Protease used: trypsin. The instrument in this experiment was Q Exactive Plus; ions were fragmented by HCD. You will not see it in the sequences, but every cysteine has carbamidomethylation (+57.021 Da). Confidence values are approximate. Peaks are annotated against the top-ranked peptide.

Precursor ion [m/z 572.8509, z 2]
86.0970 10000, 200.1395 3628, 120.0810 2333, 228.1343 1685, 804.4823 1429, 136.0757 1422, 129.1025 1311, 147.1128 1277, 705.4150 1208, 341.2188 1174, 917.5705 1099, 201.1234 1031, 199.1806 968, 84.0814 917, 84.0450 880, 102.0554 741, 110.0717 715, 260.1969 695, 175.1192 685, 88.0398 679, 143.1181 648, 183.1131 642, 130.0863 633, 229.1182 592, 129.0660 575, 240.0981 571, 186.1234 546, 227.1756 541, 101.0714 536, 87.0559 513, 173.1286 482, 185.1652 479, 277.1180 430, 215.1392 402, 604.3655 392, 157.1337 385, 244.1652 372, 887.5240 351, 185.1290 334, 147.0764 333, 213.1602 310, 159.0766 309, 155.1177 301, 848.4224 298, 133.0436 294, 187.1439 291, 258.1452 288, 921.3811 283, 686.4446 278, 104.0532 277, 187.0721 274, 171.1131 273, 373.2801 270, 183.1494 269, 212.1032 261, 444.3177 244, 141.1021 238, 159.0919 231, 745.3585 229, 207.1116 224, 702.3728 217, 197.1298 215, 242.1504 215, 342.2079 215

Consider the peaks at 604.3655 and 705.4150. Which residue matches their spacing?
Gap: 101.0495 | Match: threonine (T) | Residue mass: 101.0477

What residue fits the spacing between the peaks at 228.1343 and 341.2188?
Delta = 113.0845; match: leucine or isoleucine (L/I) (residue mass 113.0841).

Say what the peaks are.
147.1128 y1, 260.1969 y2, 373.2801 y3, 604.3655 y6, 705.4150 y7, 804.4823 y8, 917.5705 y9, 228.1343 b2, 341.2188 b3, 129.1025 y1-H2O, 130.0863 y1-NH3, 87.0559 a1, 200.1395 a2, 143.1181 GL-CO internal, 171.1131 GL internal, 173.1286 VT-CO internal, 183.1131 VT-H2O internal, 185.1652 LV-CO internal, 199.1806 LL-CO internal, 201.1234 VT internal, 213.1602 LV internal, 227.1756 LL internal, 258.1452 SGL internal, 84.0814 imm(K-NH3), 86.0970 imm(L/I)

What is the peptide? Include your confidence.
NLLVTSSGLLK
Chance of being right: 99%
Not ruled out: -

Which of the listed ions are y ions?
y1, y2, y3, y6, y7, y8 and y9.

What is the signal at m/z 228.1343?
m/z 228.1343 = b2; the first 2 residues (NL), charge 1+.

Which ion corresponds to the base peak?
The ion imm(L/I) accounts for m/z 86.0970: the immonium ion of leucine or isoleucine.